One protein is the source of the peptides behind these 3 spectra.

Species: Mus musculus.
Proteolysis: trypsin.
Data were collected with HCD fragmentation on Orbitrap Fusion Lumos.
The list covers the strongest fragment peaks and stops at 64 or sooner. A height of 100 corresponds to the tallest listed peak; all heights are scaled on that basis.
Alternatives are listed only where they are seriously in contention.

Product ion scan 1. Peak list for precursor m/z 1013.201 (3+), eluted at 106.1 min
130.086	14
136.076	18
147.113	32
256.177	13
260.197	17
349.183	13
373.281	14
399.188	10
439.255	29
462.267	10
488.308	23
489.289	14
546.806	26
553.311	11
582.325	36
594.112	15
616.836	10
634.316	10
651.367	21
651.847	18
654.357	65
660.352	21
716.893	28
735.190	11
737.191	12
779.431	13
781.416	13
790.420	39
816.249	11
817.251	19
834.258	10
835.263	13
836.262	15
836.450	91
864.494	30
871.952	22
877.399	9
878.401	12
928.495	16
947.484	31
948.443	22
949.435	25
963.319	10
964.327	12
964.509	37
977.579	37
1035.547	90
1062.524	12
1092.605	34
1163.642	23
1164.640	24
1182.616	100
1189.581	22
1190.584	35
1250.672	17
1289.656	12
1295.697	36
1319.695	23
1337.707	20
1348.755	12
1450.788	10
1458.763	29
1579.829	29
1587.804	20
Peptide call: RVPEATPLLDASSLEYLFAQGQYDLIK (confidence 0.99)
Assignments:
130.086	14	y1-NH3
136.076	18	Imm-Y
147.113	32	y1
256.177	13	b2
260.197	17	y2
349.183	13	?
373.281	14	y3
399.188	10	PEAT internal
439.255	29	PLLD internal
462.267	10	?
488.308	23	y4
489.289	14	b9++
546.806	26	b10++
553.311	11	b5
582.325	36	b11++
594.112	15	?
616.836	10	b12-H2O++
634.316	10	?
651.367	21	y5
651.847	18	?
654.357	65	b6
660.352	21	b13-H2O++
716.893	28	b14-H2O++
735.190	11	?
737.191	12	?
779.431	13	y6
781.416	13	b15-H2O++
790.420	39	b15++
816.249	11	?
817.251	19	?
834.258	10	?
835.263	13	?
836.262	15	?
836.450	91	y7
864.494	30	b8
871.952	22	b16++
877.399	9	?
878.401	12	?
928.495	16	b17++
947.484	31	y8-NH3
948.443	22	?
949.435	25	?
963.319	10	?
964.327	12	?
964.509	37	y8
977.579	37	b9
1035.547	90	y9
1062.524	12	?
1092.605	34	b10
1163.642	23	b11
1164.640	24	b11 M+1
1182.616	100	y10
1189.581	22	?
1190.584	35	?
1250.672	17	b12
1289.656	12	?
1295.697	36	y11
1319.695	23	b13-H2O
1337.707	20	b13
1348.755	12	?
1450.788	10	b14
1458.763	29	y12
1579.829	29	b15
1587.804	20	y13

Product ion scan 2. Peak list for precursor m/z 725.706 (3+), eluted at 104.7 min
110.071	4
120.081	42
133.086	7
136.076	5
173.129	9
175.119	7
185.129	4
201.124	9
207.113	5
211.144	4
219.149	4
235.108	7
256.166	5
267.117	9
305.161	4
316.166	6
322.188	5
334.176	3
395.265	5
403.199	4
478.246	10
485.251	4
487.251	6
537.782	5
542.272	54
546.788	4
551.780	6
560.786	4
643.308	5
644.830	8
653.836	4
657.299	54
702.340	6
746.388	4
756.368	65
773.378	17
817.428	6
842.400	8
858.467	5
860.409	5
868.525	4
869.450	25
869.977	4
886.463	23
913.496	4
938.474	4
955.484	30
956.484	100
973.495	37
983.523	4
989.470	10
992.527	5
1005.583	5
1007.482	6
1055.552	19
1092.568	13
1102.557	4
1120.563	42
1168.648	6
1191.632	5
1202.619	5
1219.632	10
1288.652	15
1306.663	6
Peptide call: LSSREEALSFVSLVDGYFR (confidence 0.99)
Assignments:
110.071	4	?
120.081	42	Imm-F
133.086	7	?
136.076	5	Imm-Y
173.129	9	a2
175.119	7	y1
185.129	4	AL internal
201.124	9	b2
207.113	5	SF-CO internal
211.144	4	?
219.149	4	?
235.108	7	SF internal
256.166	5	?
267.117	9	?
305.161	4	y2-NH3
316.166	6	SFV-H2O internal
322.188	5	y2
334.176	3	SFV internal
395.265	5	?
403.199	4	?
478.246	10	b9-H2O++
485.251	4	y3
487.251	6	b9++
537.782	5	?
542.272	54	y4
546.788	4	?
551.780	6	b10-H2O++
560.786	4	b10++
643.308	5	?
644.830	8	b12-H2O++
653.836	4	b12++
657.299	54	y5
702.340	6	b6
746.388	4	?
756.368	65	y6
773.378	17	b7
817.428	6	b15++
842.400	8	?
858.467	5	a8
860.409	5	?
868.525	4	?
869.450	25	y7
869.977	4	?
886.463	23	b8
913.496	4	?
938.474	4	y8-H2O
955.484	30	b9-H2O
956.484	100	y8
973.495	37	b9
983.523	4	?
989.470	10	?
992.527	5	?
1005.583	5	?
1007.482	6	?
1055.552	19	y9
1092.568	13	a10
1102.557	4	b10-H2O
1120.563	42	b10
1168.648	6	?
1191.632	5	a11
1202.619	5	y10
1219.632	10	b11
1288.652	15	b12-H2O
1306.663	6	b12

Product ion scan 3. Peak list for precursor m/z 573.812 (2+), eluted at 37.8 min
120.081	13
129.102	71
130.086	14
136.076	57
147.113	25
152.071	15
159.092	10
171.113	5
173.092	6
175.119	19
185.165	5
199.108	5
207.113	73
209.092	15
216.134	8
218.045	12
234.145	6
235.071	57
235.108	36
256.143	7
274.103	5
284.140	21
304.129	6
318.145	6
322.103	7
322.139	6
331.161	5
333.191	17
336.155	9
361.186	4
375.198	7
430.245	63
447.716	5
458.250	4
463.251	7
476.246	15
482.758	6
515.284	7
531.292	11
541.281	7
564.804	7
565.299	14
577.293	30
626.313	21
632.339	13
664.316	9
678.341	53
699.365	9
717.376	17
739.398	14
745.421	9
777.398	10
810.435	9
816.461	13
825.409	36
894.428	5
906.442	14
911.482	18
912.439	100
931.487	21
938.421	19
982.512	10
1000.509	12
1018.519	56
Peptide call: KSDALTTPWK (confidence 0.99)
Assignments:
120.081	13	?
129.102	71	y1-H2O
130.086	14	y1-NH3
136.076	57	?
147.113	25	y1
152.071	15	?
159.092	10	Imm-W
171.113	5	?
173.092	6	?
175.119	19	?
185.165	5	?
199.108	5	b2-NH3
207.113	73	?
209.092	15	?
216.134	8	b2
218.045	12	?
234.145	6	?
235.071	57	?
235.108	36	?
256.143	7	?
274.103	5	SDA internal
284.140	21	?
304.129	6	?
318.145	6	?
322.103	7	?
322.139	6	?
331.161	5	b3
333.191	17	y2
336.155	9	?
361.186	4	?
375.198	7	?
430.245	63	y3
447.716	5	?
458.250	4	?
463.251	7	?
476.246	15	?
482.758	6	?
515.284	7	b5
531.292	11	y4
541.281	7	?
564.804	7	precursor-H2O++
565.299	14	precursor-NH3++
577.293	30	?
626.313	21	?
632.339	13	y5
664.316	9	?
678.341	53	?
699.365	9	b7-H2O
717.376	17	b7
739.398	14	?
745.421	9	y6
777.398	10	?
810.435	9	?
816.461	13	y7
825.409	36	?
894.428	5	?
906.442	14	?
911.482	18	?
912.439	100	?
931.487	21	y8
938.421	19	?
982.512	10	?
1000.509	12	b9
1018.519	56	y9
Likely co-fragmented peptide: YATALYSAASK, charge 2, m/z 573.29; its peaks: 234.145 y2, 235.108 b2, 336.155 b3, 463.251 y5, 626.313 y6, 739.398 y7, 810.435 y8, 911.482 y9, 912.439 b9

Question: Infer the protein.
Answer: Tyrosine-protein kinase JAK1 (Jak1, P52332).

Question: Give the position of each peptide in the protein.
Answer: RVPEATPLLDASSLEYLFAQGQYDLIK (142-168), LSSREEALSFVSLVDGYFR (396-414), KSDALTTPWK (681-690).

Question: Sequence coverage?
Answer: Coverage: 56 of 1153 residues, 5%.